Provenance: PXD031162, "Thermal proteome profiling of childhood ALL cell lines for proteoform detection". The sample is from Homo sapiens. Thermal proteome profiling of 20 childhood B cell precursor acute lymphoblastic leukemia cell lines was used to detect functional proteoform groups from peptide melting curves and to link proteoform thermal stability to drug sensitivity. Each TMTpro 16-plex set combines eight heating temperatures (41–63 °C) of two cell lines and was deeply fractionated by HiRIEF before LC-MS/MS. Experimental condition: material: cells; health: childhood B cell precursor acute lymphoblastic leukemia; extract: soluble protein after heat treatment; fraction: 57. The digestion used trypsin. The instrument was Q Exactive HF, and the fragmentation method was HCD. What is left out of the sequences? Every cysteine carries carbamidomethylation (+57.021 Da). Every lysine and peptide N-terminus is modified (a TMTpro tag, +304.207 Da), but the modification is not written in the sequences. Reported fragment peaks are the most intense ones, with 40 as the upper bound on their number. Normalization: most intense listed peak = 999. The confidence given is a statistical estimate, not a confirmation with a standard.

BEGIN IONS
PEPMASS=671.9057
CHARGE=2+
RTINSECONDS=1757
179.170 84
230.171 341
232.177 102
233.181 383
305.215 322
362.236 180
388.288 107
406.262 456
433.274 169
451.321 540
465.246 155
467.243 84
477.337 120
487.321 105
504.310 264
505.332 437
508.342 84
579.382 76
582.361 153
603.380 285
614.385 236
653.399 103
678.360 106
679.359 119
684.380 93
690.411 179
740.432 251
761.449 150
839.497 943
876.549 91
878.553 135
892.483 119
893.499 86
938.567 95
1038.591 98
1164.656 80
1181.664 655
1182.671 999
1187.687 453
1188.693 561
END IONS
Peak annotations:
y1	451.321
y2	582.361
y3	653.399
y4	740.432
y5	839.497
b1	362.236
b2	433.274
b3	504.310
b4	603.380
b5	690.411
b6	761.449
b7	892.483
tag ion	305.215
Potential peptides:
1. GAAVSAMK (0.99)
Mods: only the fixed ones
Molecular formula: C46[13C]14H105N11[15N]4O16S
Share of listed intensity explained: 37%
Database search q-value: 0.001
Protein: Alpha-adducin (ADD1, P35611)
Protein positions: 245-252
Taxon: Homo sapiens
Neutral mass: 1341.797 Da
Order not shown by the fragments: none